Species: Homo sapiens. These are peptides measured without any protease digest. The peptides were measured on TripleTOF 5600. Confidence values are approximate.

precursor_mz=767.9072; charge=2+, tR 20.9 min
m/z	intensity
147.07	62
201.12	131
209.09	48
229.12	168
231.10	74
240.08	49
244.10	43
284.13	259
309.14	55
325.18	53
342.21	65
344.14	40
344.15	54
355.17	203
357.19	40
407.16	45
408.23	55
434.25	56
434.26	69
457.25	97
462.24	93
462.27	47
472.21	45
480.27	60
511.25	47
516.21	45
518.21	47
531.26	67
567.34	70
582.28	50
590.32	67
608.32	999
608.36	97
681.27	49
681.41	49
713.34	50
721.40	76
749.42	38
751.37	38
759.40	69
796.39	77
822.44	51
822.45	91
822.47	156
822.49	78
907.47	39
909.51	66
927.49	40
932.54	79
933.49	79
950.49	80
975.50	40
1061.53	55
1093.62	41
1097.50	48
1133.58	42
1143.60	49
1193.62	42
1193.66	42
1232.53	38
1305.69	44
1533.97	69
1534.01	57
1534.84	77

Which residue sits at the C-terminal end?
Q = glutamine.

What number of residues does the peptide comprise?
The peptide is 14 residues long.

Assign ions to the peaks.
147.07 is y1 +Q, 284.13 is y2 +H, 355.17 is y3 +A, 511.25 is y5 +GV, 608.32 is y6 +P, 721.40 is y7 +L, 822.45 is y8 +T, 950.49 is y9 +Q, 1193.62 is y11 +DQ, 229.12 is b2 +LD, 342.21 is b3 +L, 713.34 is b6 +DQQ, 927.49 is b8 +TL, 933.49 is y9-NH3, 1061.53 is y10-NH3, 531.26 is y10-NH3++, 796.39 is b7-H2O, 201.12 is a2, 759.40 is p-NH3++, 344.14 is internal DLD, 462.24 is internal PGVAH

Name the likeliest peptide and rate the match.
LDLDQQTLPGVAHQ
Confidence in the match: high

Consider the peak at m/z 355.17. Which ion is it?
m/z 355.17 is assigned as y3, that is, the last 3 residues (AHQ), charge 1+.

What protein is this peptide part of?
Anion exchange protein 2 (SLC4A2, P04920), residues 387 to 400.